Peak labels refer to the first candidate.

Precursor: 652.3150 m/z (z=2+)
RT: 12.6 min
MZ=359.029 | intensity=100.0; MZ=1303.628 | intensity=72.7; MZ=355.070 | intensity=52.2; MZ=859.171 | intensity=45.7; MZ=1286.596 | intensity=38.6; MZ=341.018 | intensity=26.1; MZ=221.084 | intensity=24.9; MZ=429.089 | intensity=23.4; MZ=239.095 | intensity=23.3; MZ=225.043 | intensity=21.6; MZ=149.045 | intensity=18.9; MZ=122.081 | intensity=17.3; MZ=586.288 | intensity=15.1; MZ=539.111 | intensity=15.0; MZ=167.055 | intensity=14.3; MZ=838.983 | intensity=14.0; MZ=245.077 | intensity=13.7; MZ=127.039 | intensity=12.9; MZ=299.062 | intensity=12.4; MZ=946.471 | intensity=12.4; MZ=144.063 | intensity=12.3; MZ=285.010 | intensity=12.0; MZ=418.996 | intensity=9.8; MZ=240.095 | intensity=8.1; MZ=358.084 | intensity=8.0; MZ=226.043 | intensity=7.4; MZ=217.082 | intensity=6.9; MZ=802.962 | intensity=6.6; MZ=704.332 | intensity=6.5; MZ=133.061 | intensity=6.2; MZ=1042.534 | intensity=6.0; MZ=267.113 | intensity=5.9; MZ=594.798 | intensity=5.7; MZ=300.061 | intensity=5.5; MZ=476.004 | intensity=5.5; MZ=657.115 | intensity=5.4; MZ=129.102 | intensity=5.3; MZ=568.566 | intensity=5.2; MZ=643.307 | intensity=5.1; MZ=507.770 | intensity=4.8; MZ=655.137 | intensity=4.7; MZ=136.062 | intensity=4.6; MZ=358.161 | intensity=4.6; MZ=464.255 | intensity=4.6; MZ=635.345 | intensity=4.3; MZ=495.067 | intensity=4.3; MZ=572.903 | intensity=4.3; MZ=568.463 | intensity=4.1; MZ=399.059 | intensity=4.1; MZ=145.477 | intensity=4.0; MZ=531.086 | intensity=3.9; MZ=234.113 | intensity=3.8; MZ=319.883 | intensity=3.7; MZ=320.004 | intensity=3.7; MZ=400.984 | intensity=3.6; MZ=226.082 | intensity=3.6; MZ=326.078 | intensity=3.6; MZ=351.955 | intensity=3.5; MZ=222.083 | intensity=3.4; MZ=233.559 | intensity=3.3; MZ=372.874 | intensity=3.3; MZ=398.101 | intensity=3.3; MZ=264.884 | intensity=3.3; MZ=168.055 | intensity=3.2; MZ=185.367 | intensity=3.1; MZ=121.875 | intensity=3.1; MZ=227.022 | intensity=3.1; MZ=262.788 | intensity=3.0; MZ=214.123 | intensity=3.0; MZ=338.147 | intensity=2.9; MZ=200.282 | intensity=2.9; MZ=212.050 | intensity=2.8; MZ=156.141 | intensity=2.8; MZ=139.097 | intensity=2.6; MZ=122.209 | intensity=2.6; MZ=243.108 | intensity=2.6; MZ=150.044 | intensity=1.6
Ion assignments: 1303.628 -> prec, 586.288 -> b10 2+, 245.077 -> b2, 946.471 -> y8, 217.082 -> a2, 704.332 -> y6, 133.061 -> y1, 1042.534 -> b9, 594.798 -> y10 2+, 643.307 -> prec-H2O 2+, 358.161 -> b3
Top hit: DEINKRTNAEN
P(correct): 0.75
Observed mass: 1302.615 Da

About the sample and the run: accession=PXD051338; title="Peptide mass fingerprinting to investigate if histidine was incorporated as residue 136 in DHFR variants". The sample was taken from Escherichia coli. The study tests whether a D-arm-less suppressor tRNA (mini HisT) is accepted by the E. coli translation machinery. DHFR variants with a GTA codon at position 136 were made in a modified PURE in vitro translation system with or without mini HisT, and gel bands were analysed by peptide mass fingerprinting to see whether histidine or valine was incorporated at residue 136. SDS-PAGE gel bands of DHFR washed, in-gel digested with Asp-N, peptides extracted; nanoLC (C18 HSS T3) coupled to Orbitrap Exploris 480, positive mode DDA with inclusion list, HCD fragmentation. Digestion: Asp-N. Spectrometer: Orbitrap Exploris 480.